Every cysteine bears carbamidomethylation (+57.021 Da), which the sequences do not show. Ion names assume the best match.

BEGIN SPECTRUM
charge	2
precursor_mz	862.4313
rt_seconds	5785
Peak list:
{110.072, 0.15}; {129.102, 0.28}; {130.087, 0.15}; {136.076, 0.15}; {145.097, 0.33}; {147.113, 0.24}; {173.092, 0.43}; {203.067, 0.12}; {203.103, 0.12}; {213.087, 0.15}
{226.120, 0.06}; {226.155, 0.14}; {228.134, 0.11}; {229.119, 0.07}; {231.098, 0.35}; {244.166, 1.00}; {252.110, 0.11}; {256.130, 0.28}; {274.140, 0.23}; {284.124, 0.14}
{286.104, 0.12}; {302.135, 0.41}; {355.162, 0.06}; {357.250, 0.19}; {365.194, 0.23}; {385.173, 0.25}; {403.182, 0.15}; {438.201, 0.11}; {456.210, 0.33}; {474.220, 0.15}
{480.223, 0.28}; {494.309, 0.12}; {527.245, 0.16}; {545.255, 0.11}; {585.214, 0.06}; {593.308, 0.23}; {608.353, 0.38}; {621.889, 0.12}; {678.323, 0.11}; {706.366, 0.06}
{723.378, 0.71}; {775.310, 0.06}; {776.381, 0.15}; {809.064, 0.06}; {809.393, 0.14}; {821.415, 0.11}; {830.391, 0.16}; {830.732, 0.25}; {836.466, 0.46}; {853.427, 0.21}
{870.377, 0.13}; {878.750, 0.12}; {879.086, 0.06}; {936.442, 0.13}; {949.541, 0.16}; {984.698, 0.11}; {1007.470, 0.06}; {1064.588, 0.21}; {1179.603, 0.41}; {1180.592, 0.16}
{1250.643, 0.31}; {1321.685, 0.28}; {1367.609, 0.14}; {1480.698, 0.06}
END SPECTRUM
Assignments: 147.113 is y(1) +K, 244.166 is y(2) +P, 357.250 is y(3) +L, 494.309 is y(4) +H, 608.353 is y(5) +N, 723.378 is y(6) +N[+0.9840], 836.466 is y(7) +I, 949.541 is y(8) +I, 1064.588 is y(9) +D, 1179.603 is y(10) +D, 1250.643 is y(11) +A, 1321.685 is y(12) +A, 776.381 is y(14)^2 +TE, 173.092 is b(2) +TA, 274.140 is b(3) +T, 403.182 is b(4) +E, 474.220 is b(5) +A, 545.255 is b(6) +A, 775.310 is b(8) +DD, 1367.609 is b(13), 1480.698 is b(14) +L, 129.102 is y(1)-H2O, 130.087 is y(1)-NH3, 226.155 is y(2)-H2O, 256.130 is b(3)-H2O, 385.173 is b(4)-H2O, 456.210 is b(5)-H2O, 527.245 is b(6)-H2O, 870.377 is b(9)-H2O, 145.097 is a(2), 853.427 is parent-H2O^2, 203.103 is int(TE-CO), 213.087 is int(TE-H2O), 229.119 is int(DI), 231.098 is int(TE), 252.110 is int(NH), 284.124 is int(ATE-H2O), 302.135 is int(ATE), 365.194 is int(NHL), 480.223 is int(IN[+0.9840]NH), 110.072 is immonium H
Peptide: TATEAADDIIN[+0.9840]NHLPK
Reliability: fairly high
Not ruled out: none close
Mods: deamidation on N11; Intensity explained: 79%; Backbone bonds with an ion: 14 of 15; Source protein: Probable imidazolonepropionase (AMDHD1, Q96NU7); Protein positions: 199-214

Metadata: Material from Homo sapiens was analysed. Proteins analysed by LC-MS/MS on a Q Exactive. The sample was digested using trypsin. The technique used to fragment the peptides was HCD.